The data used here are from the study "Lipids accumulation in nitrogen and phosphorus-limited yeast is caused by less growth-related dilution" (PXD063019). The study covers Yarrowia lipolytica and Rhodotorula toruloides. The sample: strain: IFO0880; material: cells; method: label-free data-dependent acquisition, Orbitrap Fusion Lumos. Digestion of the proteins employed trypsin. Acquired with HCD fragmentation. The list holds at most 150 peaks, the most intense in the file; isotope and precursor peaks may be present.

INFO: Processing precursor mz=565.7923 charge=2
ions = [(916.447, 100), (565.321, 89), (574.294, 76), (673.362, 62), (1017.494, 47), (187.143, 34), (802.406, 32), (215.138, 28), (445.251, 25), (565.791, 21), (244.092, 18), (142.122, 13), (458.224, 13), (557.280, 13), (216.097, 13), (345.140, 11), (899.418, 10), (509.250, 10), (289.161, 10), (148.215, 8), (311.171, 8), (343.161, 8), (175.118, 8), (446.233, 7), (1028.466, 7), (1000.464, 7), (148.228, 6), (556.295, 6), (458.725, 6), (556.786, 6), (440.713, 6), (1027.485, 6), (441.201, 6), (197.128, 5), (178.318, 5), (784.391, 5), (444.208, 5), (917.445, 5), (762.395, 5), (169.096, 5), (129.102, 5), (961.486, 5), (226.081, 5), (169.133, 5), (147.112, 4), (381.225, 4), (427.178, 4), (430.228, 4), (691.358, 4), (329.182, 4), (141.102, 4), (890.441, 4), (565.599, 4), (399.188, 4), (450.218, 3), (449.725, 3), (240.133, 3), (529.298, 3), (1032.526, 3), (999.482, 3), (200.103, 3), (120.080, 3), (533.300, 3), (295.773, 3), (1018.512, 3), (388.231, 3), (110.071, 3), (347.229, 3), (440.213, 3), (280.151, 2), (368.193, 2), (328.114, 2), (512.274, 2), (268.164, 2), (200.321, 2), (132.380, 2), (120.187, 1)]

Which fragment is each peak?
175.118: y1
187.143: a2
197.128: b2-H2O
215.138: b2
216.097: internal TN
226.081: internal NE-H2O
244.092: internal NE
289.161: y2
311.171: b3-H2O
329.182: b3
343.161: internal NEV
345.140: internal TNE
388.231: y3
430.228: a4
440.213: b4-H2O
441.201: b4-NH3
444.208: internal TNEV
445.251: y4
449.725: y8-H2O²⁺
450.218: y8-NH3²⁺
458.224: b4
509.250: y9²⁺
556.786: p-H2O²⁺
557.280: p-NH3²⁺
565.791: p²⁺
574.294: y5
673.362: y6
784.391: y7-H2O
802.406: y7
899.418: y8-NH3
916.447: y8
917.445: y8 M+1
999.482: y9-H2O
1000.464: y9-NH3
1017.494: y9

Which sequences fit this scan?
ITNEVQ[+0.9840]GVNR
Chance of being right: 0.99